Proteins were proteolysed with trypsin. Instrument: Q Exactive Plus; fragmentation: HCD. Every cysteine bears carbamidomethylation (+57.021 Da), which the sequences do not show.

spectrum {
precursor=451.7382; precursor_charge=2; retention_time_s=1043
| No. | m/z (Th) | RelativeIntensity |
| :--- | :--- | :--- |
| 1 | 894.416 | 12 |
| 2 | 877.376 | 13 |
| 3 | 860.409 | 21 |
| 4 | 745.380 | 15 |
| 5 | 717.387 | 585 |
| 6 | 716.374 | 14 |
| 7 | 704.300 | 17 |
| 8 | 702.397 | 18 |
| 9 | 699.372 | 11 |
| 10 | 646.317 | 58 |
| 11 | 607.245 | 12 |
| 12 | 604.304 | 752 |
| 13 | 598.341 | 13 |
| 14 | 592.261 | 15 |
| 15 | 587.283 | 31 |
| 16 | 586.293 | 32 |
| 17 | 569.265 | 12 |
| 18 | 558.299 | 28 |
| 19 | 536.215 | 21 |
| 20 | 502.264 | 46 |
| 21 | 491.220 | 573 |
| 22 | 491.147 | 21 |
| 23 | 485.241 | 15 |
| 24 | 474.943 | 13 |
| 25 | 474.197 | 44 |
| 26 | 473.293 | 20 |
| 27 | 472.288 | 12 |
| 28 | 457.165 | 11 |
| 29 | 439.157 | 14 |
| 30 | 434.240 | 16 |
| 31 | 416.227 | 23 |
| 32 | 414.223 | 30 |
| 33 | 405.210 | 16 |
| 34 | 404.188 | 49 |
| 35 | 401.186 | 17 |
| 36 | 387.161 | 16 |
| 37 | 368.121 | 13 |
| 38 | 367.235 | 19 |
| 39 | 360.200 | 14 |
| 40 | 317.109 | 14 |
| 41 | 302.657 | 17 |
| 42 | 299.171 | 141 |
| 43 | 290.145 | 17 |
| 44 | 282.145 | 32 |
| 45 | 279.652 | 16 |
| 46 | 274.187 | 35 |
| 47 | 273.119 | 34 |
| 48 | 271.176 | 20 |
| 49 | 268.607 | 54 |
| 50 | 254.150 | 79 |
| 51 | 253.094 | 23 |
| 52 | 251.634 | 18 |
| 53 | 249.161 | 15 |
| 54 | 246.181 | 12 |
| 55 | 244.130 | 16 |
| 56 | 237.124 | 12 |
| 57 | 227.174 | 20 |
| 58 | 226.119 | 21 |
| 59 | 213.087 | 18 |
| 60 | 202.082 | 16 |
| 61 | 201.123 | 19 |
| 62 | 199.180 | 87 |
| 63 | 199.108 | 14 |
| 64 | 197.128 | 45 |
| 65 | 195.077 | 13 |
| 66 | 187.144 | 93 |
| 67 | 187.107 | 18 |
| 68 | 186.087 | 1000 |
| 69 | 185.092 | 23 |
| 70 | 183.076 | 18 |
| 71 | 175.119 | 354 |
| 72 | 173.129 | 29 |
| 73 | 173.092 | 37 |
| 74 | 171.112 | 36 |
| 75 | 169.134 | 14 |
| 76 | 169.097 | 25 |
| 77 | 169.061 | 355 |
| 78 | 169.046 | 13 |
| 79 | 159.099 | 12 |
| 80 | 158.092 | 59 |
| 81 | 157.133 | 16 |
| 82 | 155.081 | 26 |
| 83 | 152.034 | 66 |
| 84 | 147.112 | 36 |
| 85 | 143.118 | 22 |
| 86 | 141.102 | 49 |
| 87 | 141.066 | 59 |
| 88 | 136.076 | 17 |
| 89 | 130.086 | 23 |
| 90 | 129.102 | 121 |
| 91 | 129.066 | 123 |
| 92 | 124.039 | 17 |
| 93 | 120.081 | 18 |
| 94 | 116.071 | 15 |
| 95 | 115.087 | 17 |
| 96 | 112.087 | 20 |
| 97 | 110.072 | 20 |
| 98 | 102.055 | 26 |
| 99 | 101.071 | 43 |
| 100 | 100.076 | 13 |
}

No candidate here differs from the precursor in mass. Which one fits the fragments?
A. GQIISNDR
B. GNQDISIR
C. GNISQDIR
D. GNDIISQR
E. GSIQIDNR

A
The number of matched b and y ions is 9 for A, 1 for B, 1 for C, 1 for D and 2 for E.

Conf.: 0.99
Matched peaks: 175.119 is y1 | 290.145 is y2 | 404.188 is y3 | 491.220 is y4 | 604.304 is y5 | 302.657 is y5^2+ | 717.387 is y6 | 186.087 is b2 | 299.171 is b3 | 273.119 is y2-17 | 387.161 is y3-17 | 474.197 is y4-17 | 586.293 is y5-18 | 587.283 is y5-17 | 699.372 is y6-18 | 414.223 is y7-18^2+ | 169.061 is b2-17 | 282.145 is b3-17 | 158.092 is a2 | 271.176 is a3 | 173.129 is int IS-28 | 199.180 is int II-28 | 201.123 is int IS | 202.082 is int SN | 227.174 is int II | 317.109 is int SND | 101.071 is Imm-Q | 112.087 is Imm-R-17